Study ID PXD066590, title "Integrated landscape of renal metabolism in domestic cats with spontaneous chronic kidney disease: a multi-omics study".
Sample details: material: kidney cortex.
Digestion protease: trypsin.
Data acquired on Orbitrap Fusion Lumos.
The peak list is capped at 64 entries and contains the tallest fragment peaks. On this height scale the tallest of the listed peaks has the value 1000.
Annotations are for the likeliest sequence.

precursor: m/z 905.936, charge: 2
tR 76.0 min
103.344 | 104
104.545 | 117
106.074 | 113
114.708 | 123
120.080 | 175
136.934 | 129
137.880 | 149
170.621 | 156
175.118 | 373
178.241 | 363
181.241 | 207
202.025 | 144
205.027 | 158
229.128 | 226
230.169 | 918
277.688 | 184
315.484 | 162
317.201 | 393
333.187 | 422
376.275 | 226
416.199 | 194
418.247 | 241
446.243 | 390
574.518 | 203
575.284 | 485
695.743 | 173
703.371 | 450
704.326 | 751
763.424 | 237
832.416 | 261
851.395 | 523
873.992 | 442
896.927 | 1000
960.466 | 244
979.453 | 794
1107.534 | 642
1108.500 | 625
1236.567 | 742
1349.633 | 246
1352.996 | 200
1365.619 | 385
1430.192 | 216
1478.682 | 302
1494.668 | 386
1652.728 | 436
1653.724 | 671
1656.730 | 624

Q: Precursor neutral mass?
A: Using (m/z − 1.00728) × 2, the mass is 1809.857 Da.

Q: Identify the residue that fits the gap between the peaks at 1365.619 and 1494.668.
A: The gap equals 129.049 and corresponds to glutamate (E), which has a residue mass of 129.043.

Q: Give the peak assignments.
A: y1 +R = 175.118, y3 +SA = 333.187, y6 +QLE = 703.371, y7 +E = 832.416, y8 +Q = 960.466, y9 +F = 1107.534, y11 +EE = 1365.619, y12 +E = 1494.668, b1 +[+229.1629]-S = 317.201, b2 +E = 446.243, b3 +E = 575.284, b4 +E = 704.326, b5 +F = 851.395, b6 +Q = 979.453, b7 +E = 1108.500, b8 +Q = 1236.567, b9 +L = 1349.633, b10 +E = 1478.682, y2-NH3 = 229.128, a2 = 418.247, precursor-H2O^2+ = 896.927, F immonium = 120.080, cleaved tag = 230.169

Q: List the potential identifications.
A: {"[+229.1629]-SEEEFQEQLESAR": "secure, 99%"}

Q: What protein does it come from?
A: Methylcrotonoyl-CoA carboxylase 1 (MCCC1, A0ABI7YYC7), residues 220 to 232.

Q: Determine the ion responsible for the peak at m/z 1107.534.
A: m/z 1107.534 represents y9, namely the last 9 residues (FQEQLESAR), charge 1+.

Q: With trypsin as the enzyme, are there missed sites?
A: Zero missed sites.